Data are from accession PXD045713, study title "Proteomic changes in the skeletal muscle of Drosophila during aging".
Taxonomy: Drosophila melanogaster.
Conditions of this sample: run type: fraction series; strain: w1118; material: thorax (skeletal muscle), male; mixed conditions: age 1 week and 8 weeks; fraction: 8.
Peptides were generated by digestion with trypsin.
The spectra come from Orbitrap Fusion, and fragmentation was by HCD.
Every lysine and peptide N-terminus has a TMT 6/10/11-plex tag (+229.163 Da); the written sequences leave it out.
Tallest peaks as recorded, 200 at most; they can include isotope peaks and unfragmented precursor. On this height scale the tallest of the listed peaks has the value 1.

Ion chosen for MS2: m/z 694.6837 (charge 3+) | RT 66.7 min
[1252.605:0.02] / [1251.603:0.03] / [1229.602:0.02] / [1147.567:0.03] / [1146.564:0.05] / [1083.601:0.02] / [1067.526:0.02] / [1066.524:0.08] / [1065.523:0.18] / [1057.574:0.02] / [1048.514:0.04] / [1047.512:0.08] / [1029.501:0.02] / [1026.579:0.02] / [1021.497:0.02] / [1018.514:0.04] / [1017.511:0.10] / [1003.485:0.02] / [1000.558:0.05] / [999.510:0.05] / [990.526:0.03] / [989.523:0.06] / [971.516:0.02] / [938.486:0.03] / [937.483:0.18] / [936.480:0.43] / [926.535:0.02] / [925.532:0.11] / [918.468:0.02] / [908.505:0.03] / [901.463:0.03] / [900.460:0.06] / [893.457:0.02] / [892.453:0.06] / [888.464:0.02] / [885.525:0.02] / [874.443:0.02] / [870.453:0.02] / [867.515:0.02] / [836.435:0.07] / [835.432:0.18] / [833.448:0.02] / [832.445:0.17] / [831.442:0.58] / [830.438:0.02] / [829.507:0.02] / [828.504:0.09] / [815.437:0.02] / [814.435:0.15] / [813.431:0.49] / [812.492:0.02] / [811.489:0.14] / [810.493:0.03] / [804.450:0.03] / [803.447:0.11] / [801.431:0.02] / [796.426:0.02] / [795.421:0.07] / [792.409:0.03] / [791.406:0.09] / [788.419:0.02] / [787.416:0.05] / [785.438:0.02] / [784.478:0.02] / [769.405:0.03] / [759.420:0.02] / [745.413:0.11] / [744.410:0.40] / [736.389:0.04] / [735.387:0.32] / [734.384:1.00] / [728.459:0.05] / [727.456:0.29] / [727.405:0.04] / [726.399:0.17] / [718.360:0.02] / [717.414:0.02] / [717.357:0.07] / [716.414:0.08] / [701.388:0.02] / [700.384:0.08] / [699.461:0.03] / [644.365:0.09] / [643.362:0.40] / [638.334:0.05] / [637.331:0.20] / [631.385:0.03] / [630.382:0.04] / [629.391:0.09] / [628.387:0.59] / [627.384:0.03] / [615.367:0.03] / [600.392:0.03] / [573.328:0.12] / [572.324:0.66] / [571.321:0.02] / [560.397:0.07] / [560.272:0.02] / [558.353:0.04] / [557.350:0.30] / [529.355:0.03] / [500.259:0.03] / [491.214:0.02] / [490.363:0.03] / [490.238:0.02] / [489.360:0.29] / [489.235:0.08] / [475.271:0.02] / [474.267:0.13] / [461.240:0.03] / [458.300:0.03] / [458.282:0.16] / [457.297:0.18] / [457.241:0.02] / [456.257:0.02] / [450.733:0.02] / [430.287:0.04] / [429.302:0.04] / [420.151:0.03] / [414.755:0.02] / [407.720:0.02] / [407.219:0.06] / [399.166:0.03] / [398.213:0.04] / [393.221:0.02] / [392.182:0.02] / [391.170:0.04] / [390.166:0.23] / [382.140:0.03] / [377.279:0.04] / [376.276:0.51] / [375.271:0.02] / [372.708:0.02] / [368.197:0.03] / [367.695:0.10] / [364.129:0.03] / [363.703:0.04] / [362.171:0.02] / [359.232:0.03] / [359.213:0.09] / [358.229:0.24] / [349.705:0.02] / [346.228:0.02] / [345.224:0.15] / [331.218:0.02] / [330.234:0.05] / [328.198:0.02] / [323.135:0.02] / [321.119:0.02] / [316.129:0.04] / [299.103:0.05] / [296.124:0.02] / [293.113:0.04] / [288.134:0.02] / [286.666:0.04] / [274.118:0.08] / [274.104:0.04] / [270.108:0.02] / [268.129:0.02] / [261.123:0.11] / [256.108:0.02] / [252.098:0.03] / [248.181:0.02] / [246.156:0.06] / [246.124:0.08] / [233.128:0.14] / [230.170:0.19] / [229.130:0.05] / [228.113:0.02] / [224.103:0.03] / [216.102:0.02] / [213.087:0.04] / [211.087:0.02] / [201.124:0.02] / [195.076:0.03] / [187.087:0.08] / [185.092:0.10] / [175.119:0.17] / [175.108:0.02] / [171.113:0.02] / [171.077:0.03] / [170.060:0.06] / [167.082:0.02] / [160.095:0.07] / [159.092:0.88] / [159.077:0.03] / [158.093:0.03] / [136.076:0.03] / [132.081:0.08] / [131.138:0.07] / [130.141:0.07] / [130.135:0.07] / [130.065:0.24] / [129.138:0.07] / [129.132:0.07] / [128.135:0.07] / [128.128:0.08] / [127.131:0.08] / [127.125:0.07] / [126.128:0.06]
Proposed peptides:
1. QVDATSWETTPYEVAR: confident
Precursor mass error: +1.2 ppm
Backbone bonds with an ion: 15 of 15
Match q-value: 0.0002
Order not shown by the fragments: none
Interpreted peaks: 126.128 tag reporter, 127.125 tag reporter, 127.131 tag reporter, 128.128 tag reporter, 128.135 tag reporter, 129.132 tag reporter, 129.138 tag reporter, 130.135 tag reporter, 130.141 tag reporter, 131.138 tag reporter, 136.076 imm. Y, 158.093 y1-NH3, 159.092 imm. W, 160.095 imm. W 13C, 171.113 internal VA, 175.119 y1, 229.130 y2-NH3, 230.170 tag ion, 233.128 internal PY-CO, 246.124 internal SW-CO, 246.156 y2, 256.108 internal SW-H2O, 261.123 internal PY, 274.118 internal SW, 288.134 internal WE-CO, 293.113 internal YE, 316.129 internal WE, 328.198 y3-NH3, 330.234 a1, 345.224 y3, 346.228 y3 13C, 358.229 b1, 359.232 b1 13C, 362.171 internal TPY, 367.695 y6²⁺, 368.197 y6²⁺ 13C, 390.166 internal PYE, 391.170 internal PYE 13C, 392.182 internal YEV, 429.302 a2, 456.257 y4-H2O, 457.241 y4-NH3, 457.297 b2, 458.300 b2 13C, 474.267 y4, 475.271 y4 13C, 489.235 internal PYEV, 490.238 internal PYEV 13C, 491.214 internal TPYE, 560.272 internal PYEVA, 572.324 b3, 573.328 b3 13C, 615.367 a4, 637.331 y5, 638.334 y5 13C, 643.362 b4, 644.365 b4 13C, 716.414 a5, 717.357 y6-NH3, 717.414 a5 13C, 718.360 y6-NH3 13C, 726.399 b5-H2O, 727.405 b5-H2O 13C, 734.384 y6, 735.387 y6 13C, 736.389 y6 13C2, 744.410 b5, 745.413 b5 13C, 803.447 a6, 804.450 a6 13C, 813.431 b6-H2O, 814.435 b6-H2O 13C, 815.437 b6-H2O 13C2, 831.442 b6, 832.445 b6 13C, 833.448 b6 13C2, 835.432 y7, 836.435 y7 13C, 918.468 y8-H2O, 936.480 y8, 937.483 y8 13C, 938.486 y8 13C2, 999.510 b7-H2O, 1047.512 y9-H2O, 1048.514 y9-H2O 13C, 1065.523 y9, 1066.524 y9 13C, 1067.526 y9 13C2, 1146.564 b8, 1147.567 b8 13C, 1229.602 b9-H2O, 1251.603 y10, 1252.605 y10 13C